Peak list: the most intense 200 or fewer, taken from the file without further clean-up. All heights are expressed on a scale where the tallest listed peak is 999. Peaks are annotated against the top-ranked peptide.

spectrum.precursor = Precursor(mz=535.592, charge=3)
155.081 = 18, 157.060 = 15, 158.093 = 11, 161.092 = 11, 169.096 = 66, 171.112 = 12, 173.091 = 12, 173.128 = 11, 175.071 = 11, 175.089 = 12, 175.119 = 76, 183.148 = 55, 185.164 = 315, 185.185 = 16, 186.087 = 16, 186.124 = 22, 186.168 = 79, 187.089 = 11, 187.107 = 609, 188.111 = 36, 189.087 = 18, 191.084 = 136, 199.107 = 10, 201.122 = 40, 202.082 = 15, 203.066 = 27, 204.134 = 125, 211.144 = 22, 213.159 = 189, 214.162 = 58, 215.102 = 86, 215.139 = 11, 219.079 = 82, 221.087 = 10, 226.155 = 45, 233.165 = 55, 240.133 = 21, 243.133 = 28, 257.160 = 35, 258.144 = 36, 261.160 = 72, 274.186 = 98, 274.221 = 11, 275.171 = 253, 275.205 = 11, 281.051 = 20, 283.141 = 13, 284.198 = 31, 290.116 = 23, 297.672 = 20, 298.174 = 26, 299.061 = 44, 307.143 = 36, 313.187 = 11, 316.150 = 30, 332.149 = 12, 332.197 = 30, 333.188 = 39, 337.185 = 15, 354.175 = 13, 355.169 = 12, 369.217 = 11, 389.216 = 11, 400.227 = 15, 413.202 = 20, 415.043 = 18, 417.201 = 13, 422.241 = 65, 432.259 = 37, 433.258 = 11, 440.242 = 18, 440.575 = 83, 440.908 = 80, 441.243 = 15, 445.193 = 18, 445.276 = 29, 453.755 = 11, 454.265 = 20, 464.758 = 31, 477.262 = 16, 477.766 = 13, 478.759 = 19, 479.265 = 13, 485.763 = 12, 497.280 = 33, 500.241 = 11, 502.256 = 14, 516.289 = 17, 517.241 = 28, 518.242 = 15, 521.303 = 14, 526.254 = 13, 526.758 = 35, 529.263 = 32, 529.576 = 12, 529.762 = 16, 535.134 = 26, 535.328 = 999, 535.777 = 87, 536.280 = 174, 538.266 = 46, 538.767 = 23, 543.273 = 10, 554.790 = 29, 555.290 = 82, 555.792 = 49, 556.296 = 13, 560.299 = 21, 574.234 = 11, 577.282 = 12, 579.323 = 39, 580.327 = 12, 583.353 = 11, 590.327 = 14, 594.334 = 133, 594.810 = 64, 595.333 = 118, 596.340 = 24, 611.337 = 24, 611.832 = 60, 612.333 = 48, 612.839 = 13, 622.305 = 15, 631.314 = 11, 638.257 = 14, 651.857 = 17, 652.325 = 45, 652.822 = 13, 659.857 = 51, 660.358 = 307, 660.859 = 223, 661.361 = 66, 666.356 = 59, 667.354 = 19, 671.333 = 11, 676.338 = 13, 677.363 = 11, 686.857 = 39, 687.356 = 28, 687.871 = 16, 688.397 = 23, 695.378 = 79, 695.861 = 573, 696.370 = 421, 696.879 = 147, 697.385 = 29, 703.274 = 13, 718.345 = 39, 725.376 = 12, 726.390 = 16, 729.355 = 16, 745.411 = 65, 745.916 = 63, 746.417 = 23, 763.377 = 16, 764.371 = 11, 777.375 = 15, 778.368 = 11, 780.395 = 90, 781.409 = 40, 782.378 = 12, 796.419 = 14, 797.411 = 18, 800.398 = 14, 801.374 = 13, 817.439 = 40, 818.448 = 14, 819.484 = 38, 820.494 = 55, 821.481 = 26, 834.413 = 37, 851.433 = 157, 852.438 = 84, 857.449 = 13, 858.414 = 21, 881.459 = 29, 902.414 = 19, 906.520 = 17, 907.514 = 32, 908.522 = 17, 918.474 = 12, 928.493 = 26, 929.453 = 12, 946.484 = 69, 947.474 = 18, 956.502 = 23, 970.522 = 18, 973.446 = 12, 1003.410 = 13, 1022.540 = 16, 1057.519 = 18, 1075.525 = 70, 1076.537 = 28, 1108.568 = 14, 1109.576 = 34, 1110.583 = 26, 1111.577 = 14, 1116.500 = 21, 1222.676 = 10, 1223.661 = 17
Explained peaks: 187.107 a2, 275.171 y2, 215.102 b2, 1075.525 y9, 946.484 y8, 594.810 y10^2, 538.266 y9^2, 652.325 y11^2, 817.439 y7, 188.111 a2+i, 258.144 y2-17, 257.160 y2-18, 529.263 y9-18^2, 316.150 int SDI, 445.276 y4, 1076.537 y9+i, 688.397 y6, 538.767 y9^2+i, 560.299 y5, 445.193 int SDIE, 1057.519 y9-18, 529.762 y9-18^2+i, 818.448 y7+i, 652.822 y11^2+i, 929.453 y8-17, 543.273 y5-17
Top hit: DVSDIEEEKDGIQK
Certainty: 0.99
Chemical formula: C66H109N17O29; Calculated mass: 1603.7577 Da; Intensity explained: 17%; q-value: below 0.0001; Observed mass: 1603.754 Da; Order not shown by the fragments: D1-V2, G11-I12, Q13-K14
Likely interfering peptide: IVAPISDSPKPPPQR (3+), giving 175.119 y1, 213.159 b2, 284.198 b3, 400.227 y3, 497.280 y4, 594.334 y5, 819.484 y7, 906.520 y8, 1108.568 y10

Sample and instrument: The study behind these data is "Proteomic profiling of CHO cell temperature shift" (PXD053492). Organism of origin: Cricetulus griseus. Conditions of this sample: strain: CHO-K1 (monoclonal antibody producing); material: cells; medium: SFM-II; treatment: temperature shift to 31 °C. enzyme=trypsin. Fragmentation by HCD; spectra measured on Orbitrap Eclipse.